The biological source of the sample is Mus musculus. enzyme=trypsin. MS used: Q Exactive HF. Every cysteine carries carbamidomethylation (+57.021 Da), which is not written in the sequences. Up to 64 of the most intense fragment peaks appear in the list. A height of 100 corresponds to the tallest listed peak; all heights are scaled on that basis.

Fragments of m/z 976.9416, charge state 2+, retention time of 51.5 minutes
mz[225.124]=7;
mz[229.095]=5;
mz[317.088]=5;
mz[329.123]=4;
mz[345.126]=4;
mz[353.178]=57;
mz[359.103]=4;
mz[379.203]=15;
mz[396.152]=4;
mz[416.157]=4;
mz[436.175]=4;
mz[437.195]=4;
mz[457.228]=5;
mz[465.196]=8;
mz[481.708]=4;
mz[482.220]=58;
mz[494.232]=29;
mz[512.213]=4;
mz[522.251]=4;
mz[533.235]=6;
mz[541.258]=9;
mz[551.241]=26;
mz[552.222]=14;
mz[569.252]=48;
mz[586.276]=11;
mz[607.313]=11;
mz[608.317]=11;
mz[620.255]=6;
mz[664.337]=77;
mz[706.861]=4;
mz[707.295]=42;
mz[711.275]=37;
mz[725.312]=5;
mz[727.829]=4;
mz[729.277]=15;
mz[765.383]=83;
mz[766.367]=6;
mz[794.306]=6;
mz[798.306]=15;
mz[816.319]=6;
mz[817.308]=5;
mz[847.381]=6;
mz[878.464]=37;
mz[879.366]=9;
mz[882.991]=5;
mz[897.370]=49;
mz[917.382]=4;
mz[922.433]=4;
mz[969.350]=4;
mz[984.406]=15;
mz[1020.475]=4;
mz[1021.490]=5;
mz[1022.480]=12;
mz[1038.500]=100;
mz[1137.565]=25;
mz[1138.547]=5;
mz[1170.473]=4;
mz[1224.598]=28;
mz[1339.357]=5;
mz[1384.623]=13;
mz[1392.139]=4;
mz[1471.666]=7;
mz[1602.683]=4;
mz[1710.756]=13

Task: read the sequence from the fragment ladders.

From precursor m/z 976.9416 and charge 2+, the neutral mass comes to 1951.869 Da.

y series, C-terminal residue first, counted from water plus a proton (19.018):
y? 379.203: +360.185 = unidentified residues
y? 494.232: +115.029 = D
y? 607.313: +113.081 = L/I
y? 664.337: +57.024 = G
y? 765.383: +101.046 = T
y? 878.464: +113.081 = L/I
y? 1038.500: +160.036 = C(+57.02)
y? 1137.565: +99.065 = V
y? 1224.598: +87.033 = S
y? 1384.623: +160.025 = C(+57.02)
y? 1471.666: +87.043 = S
From the last y ion to the whole peptide (MH+): 481.21 = unidentified residues

b fragments, read from the N-terminus, starting with one proton (1.007):
b? 225.124: +224.117 = unidentified residues
b? 353.178: +128.054 = Q
b? 482.220: +129.042 = E
b? 569.252: +87.032 = S
b? 729.277: +160.025 = C(+57.02)
b? 816.319: +87.042 = S

Partial sequence: {224.117}QESCSVCLTGLD{360.185}. Leu and Ile weigh the same, so both are written L.

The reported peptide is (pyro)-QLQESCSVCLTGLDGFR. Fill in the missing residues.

- (pyro)-QL: calculated 224.116, observed 224.117
- GFR: calculated 360.191, observed 360.185
The peptide's calculated mass is 1951.877 Da.

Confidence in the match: 99%
Ion assignments: 1038.500 = y9 | 765.383 = y7 | 664.337 = y6 | 482.220 = b4 | 353.178 = b3 | 897.370 = b8-H2O | 569.252 = b5 | 711.275 = b6-H2O | 878.464 = y8 | 494.232 = y4 | 1224.598 = y11 | 551.241 = b5-H2O | 1137.565 = y10 | 798.306 = b7-H2O | 729.277 = b6 | 379.203 = y3 | 552.222 = b5-NH3 | 1384.623 = y12 | 1710.756 = y15-H2O | 607.313 = y5 | 541.258 = a5 | 465.196 = b4-NH3 | 1471.666 = y13 | 225.124 = b2 | 816.319 = b7 | 1170.473 = b10-H2O | 1020.475 = y9-H2O | 727.829 = y13-NH3++